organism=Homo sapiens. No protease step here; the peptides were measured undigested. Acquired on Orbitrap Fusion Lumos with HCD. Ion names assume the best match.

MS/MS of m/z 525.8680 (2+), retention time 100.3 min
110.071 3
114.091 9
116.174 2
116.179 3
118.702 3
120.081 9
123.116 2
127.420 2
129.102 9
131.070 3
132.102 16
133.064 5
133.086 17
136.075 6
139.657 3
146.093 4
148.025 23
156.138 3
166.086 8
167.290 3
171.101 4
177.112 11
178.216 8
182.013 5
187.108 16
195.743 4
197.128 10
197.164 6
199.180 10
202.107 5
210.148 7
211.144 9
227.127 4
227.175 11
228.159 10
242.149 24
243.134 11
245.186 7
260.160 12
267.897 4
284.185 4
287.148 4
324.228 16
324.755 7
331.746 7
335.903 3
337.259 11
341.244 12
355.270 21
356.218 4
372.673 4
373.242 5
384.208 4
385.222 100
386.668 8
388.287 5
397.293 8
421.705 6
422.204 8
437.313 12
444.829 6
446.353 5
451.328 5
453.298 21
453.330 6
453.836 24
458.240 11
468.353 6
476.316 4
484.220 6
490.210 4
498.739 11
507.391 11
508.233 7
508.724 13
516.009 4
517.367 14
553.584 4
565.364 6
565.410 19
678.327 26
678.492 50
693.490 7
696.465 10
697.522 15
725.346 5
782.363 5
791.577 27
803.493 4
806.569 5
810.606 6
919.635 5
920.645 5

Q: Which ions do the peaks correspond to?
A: y1-H2O = 114.091, y1 = 132.102, y2-H2O = 242.149, y2-NH3 = 243.134, y2 = 260.160, int. LIP = 324.228, b3-H2O = 337.259, b3 = 355.270, y3-NH3 = 356.218, y3 = 373.242, int. LIPL = 437.313, b5 = 565.410, b6 = 678.492, y6 = 696.465, b7 = 791.577, b8 = 919.635, b8 13C = 920.645

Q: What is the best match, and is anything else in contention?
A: KLIPLLLQL, probability 90%

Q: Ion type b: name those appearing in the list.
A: b3, b5, b6, b7 and b8.

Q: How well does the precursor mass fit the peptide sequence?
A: From the calculated m/z, 525.8679, an error of +0.2 ppm follows.

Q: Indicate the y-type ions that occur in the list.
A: y1, y2, y3 and y6.